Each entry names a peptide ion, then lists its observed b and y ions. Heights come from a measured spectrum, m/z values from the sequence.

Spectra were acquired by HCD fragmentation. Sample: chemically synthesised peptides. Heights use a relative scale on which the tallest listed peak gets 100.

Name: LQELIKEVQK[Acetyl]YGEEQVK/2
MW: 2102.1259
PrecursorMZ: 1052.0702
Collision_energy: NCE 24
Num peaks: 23
147.11 16 y1
371.19 31 b3
484.28 87 b4
503.28 21 y4
597.36 29 b5
689.35 73 y6
753.89 23 y12^2
852.41 89 y7
854.50 30 b7
866.98 63 y14^2
929.48 61 b15^2
931.50 79 y15^2
953.57 83 b8
979.02 81 b16^2
1022.52 32 y8
1081.63 62 b9
1150.57 70 y9
1249.64 32 y10
1251.73 34 b10
1378.68 100 y11
1414.79 57 b11
1506.78 82 y12
1600.86 18 b13

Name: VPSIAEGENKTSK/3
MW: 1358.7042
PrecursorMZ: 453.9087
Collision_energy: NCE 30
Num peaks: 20
147.11 13 y1
197.13 13 b2
234.14 9 y2
289.17 11 y5^2
335.19 16 y3
382.20 20 y7^2
446.72 11 y8^2
463.29 7 y4
482.24 58 y9^2
538.78 36 y10^2
577.33 18 y5
582.30 93 y11^2
597.32 9 b6
630.83 100 y12^2
706.37 7 y6
763.39 49 y7
892.44 33 y8
963.47 64 y9
1076.56 9 y10
1163.59 9 y11

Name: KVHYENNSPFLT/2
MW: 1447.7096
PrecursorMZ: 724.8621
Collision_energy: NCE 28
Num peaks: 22
120.07 5 y1
228.17 4 b2
233.15 25 y2
365.23 14 b3
380.22 1 y3
477.27 29 y4
486.73 33 b8^2
528.29 7 b4
535.26 55 b9^2
564.30 4 y5
608.79 100 b10^2
657.34 15 b5
665.33 69 b11^2
771.38 3 b6
885.42 9 b7
921.43 2 y8
972.45 46 b8
1069.51 1 b9
1084.49 2 y9
1216.57 44 b10
1221.55 4 y10
1329.66 3 b11

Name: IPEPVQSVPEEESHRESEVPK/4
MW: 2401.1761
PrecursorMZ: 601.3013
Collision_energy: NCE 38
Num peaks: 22
147.11 16 y1
211.14 6 b2
244.17 100 y2
340.19 9 b3
343.23 5 y3
437.24 5 b4
518.25 11 y13^3
534.78 1 y9^2
536.31 29 b5
599.30 3 y10^2
663.82 11 y11^2
664.37 18 b6
720.35 1 b19^3
728.34 11 y12^2
751.40 19 b7
776.87 46 y13^2
844.45 3 y7
850.47 1 b8
981.51 1 y8
1068.54 3 y9
1197.59 2 y10
1326.63 2 y11

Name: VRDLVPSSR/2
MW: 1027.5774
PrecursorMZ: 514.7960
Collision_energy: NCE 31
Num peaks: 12
175.12 60 y1
256.18 26 b2
371.20 36 b3
387.21 24 y7^2
446.24 64 y4
484.29 10 b4
545.30 12 y5
583.36 86 b5
658.39 40 y6
767.44 29 b7
773.42 100 y7
854.47 21 b8

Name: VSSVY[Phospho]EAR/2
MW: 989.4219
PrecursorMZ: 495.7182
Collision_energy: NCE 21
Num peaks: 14
175.12 7 y1
187.11 52 b2
246.16 4 y2
274.14 4 b3
359.15 7 y5^2
373.21 4 b4
375.20 5 y3
402.67 94 y6^2
446.18 50 y7^2
618.23 51 y4
717.30 24 y5
745.28 1 b6
804.33 100 y6
891.36 45 y7

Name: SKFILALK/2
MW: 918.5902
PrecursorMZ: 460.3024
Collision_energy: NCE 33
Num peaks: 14
147.11 27 y1
216.13 33 b2
260.20 23 y2
331.23 26 y3
363.20 14 b3
416.79 9 y7^2
444.32 30 y4
476.29 5 b4
557.40 29 y5
589.37 4 b5
660.41 7 b6
704.47 100 y6
773.49 2 b7
832.57 1 y7

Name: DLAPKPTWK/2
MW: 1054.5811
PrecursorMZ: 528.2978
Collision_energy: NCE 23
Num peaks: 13
147.11 11 y1
229.12 78 b2
300.16 42 b3
333.19 4 y2
378.72 48 y6^2
414.24 80 y7^2
470.78 40 y8^2
531.29 17 y4
659.39 4 y5
723.40 2 b7
756.44 100 y6
827.48 23 y7
909.48 6 b8